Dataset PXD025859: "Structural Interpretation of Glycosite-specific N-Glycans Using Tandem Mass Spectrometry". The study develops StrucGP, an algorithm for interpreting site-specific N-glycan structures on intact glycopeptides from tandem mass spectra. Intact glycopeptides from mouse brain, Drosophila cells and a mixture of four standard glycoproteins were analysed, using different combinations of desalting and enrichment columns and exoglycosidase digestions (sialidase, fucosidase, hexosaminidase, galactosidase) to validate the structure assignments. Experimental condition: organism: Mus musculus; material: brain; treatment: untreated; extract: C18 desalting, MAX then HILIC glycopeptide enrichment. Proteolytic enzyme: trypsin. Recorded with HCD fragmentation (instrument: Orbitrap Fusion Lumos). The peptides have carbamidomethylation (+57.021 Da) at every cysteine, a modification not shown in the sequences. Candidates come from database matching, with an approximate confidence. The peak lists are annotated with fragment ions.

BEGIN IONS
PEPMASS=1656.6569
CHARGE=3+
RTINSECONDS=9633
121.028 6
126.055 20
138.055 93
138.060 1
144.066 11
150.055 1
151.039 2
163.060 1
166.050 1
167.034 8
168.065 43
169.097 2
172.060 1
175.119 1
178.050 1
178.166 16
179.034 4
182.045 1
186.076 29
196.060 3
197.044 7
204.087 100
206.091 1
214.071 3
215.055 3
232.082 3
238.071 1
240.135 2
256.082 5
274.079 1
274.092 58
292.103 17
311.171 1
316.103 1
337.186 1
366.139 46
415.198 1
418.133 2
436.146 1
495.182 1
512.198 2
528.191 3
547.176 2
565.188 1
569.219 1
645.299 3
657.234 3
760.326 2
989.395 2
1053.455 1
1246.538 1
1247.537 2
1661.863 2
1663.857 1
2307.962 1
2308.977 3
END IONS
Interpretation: no confident match
Neutral mass: 4966.949 Da